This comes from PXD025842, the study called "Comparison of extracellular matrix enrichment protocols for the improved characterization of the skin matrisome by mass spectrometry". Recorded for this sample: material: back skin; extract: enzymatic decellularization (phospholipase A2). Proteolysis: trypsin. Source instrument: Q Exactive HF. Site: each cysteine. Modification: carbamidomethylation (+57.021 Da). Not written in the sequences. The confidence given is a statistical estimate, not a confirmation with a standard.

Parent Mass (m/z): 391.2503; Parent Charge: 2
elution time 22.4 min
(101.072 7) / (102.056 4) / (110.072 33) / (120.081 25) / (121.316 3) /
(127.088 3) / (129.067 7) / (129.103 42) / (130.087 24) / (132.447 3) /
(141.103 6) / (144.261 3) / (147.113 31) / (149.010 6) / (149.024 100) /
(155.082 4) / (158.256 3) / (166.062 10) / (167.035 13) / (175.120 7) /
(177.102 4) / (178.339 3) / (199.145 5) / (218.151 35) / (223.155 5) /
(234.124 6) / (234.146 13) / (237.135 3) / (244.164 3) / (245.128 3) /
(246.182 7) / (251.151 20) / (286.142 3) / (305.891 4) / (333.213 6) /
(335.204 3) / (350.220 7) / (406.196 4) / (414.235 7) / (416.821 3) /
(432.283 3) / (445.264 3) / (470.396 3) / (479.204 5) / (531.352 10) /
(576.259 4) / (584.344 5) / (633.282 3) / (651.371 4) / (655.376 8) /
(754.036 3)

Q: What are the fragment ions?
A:
y1+ +K: 147.113
y2+ +S: 234.146
y3+ +V: 333.213
y4+ +V: 432.283
y5+ +V: 531.352
b2+ +LH: 251.151
b3+ +V: 350.220
y1-H2O+: 129.103
y1-NH3+: 130.087
a2+: 223.155
imm. H: 110.072

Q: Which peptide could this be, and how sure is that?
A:
1. LHVVVSK (confidence 0.99)

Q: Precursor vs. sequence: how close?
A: theoretical_mz=391.2502; error=+0.3 ppm.

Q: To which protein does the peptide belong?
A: Collagen alpha-1(XIV) chain (Col14a1, Q80X19), residues 1361 to 1367.